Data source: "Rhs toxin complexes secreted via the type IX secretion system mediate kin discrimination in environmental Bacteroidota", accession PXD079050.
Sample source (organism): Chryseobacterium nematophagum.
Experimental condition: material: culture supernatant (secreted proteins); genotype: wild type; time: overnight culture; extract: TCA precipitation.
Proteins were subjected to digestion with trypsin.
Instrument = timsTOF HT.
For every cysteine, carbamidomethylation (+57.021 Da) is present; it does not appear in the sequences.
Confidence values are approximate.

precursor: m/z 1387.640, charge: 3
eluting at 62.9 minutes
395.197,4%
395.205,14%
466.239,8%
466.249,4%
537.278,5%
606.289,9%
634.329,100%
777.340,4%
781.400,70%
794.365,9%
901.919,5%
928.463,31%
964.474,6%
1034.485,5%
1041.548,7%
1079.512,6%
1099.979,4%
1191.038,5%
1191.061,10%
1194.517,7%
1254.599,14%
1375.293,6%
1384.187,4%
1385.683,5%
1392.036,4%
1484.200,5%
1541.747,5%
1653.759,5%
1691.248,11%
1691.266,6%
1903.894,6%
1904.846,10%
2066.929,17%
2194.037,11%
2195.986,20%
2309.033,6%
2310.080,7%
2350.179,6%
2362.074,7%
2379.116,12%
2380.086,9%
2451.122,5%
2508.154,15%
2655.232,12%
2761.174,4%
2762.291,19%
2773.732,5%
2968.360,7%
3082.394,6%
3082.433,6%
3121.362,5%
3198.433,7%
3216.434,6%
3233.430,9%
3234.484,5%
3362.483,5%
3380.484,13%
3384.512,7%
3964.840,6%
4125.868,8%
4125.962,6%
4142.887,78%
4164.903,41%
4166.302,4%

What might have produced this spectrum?
SNVGTFSTGLDDPTNFGAALQ[Deamidated]YTCTNNGNTLFFPAAGYR (almost certain)

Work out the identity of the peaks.
y3 395.205; y4 466.239; y5 537.278; b6 606.289; y6 634.329; b8-NH3 777.340; y7 781.400; b8 794.365; y16++ 901.919; y8 928.463; b10 964.474; y9 1041.548; b11 1079.512; b12 1194.517; y23++ 1254.599; y27++ 1484.200; y14 1541.747; b16 1653.759; y17 1903.894; y18 2066.929; y19 2195.986; y20 2309.033; y21-H2O 2362.074; y21 2380.086; y22 2451.122; y23 2508.154; y24 2655.232; y28 3082.394; b31-NH3 3216.434; b31 3233.430; b32-H2O 3362.483; b32 3380.484

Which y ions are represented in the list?
y3, y4, y5, y6, y7, y8, y9, y14, y16, y17, y18, y19, y20, y21, y22, y23, y24, y27 and y28.

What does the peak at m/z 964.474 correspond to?
Ion: b10. m/z: 964.474. Corresponds to the first 10 residues (SNVGTFSTGL), charge 1+.